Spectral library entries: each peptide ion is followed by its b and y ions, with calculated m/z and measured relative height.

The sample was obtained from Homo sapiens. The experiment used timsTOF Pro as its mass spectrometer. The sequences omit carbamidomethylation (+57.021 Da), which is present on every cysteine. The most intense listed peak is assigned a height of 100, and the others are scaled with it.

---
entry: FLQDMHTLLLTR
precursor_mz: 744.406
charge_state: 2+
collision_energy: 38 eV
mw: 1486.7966
mz_array: [261.160,276.167,389.218,389.251,502.335,504.245,615.419,635.286,716.466,772.345,853.525,873.392,984.566,986.476,1099.560,1099.593,1212.645,1227.651,1340.735]
intensity_array: [50,52,44,39,100,51,35,57,96,18,88,63,65,8,9,37,45,18,33]
assignment: ["b2+","y2+","b3+","y3+","y4+","b4+","y5+","b5+","y6+","b6+","y7+","b7+","y8+","b8+","b9+","y9+","b10+","y10+","y11+"]

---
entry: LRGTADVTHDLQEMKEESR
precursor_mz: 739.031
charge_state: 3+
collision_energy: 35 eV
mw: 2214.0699
mz_array: [262.151,327.214,391.194,407.725,476.254,499.299,518.740,520.236,533.767,575.282,590.309,614.326,632.796,648.331,654.339,701.325,713.394,718.860,779.372,784.380,801.383,814.442,848.428,908.414,912.949,951.501,973.450,977.470,1020.986,1036.473,1051.500,1066.528,1149.557,1179.612,1264.584]
intensity_array: [9,14,20,19,19,12,16,6,100,20,36,44,29,25,30,20,14,29,28,14,20,29,6,9,18,14,3,10,15,11,12,7,3,15,12]
assignment: ["y2+","b3+","y3+","b8++","b9++","b5+","y8++","y4+","b10++","y9++","b11++","b6+","y10++","y5+","b12++","y11++","b7+","b13++","y6+","b14++","y13++","b8+","b15++","y7+","b16++","b9+","y17++","b17++","b18++","y8+","y18++","b10+","y9+","b11+","y10+"]

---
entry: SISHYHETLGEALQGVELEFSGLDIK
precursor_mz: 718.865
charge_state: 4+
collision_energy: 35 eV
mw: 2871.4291
mz_array: [425.214,478.217,488.308,534.759,545.329,563.270,575.803,588.278,625.337,627.791,632.361,663.310,717.877,719.852,725.337,779.430,783.881,812.392,854.379,861.926,874.459,908.472,926.447,955.427,959.512,1021.556,1068.511,1074.557,1150.599,1193.072,1254.575,1438.696]
intensity_array: [64,52,35,51,9,53,18,18,29,68,38,68,35,69,21,28,66,51,61,100,73,21,31,41,48,23,23,62,20,39,44,24]
assignment: ["b4+","b8++","y4+","b9++","y5+","b10++","y10++","b5+","y11++","b11++","y6+","b12++","y13++","b13++","b6+","y7+","b14++","b15++","b7+","b16++","y16++","y8+","b17++","b8+","y18++","y9+","b9+","y20++","y10+","b22++","b11+","b13+"]

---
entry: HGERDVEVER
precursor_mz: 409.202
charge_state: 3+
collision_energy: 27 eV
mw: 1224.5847
mz_array: [195.088,298.133,304.162,324.130,403.230,412.188,451.738,461.723,516.259,532.273,544.770,595.258,631.341,694.327,746.368,823.369]
intensity_array: [2,25,5,6,20,9,13,18,15,21,100,13,23,8,23,11]
assignment: ["b2+","b5++","y2+","b3+","y3+","b7++","y7++","b8++","y8++","y4+","y9++","b5+","y5+","b6+","y6+","b7+"]

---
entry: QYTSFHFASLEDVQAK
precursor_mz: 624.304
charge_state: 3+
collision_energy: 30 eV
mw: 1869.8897
mz_array: [346.208,560.304,622.817,656.304,689.346,696.351,790.391,889.463,960.500]
intensity_array: [36,100,61,59,92,77,73,20,23]
assignment: ["y3+","y5+","y11++","b11++","y6+","y12++","y14++","y8+","y9+"]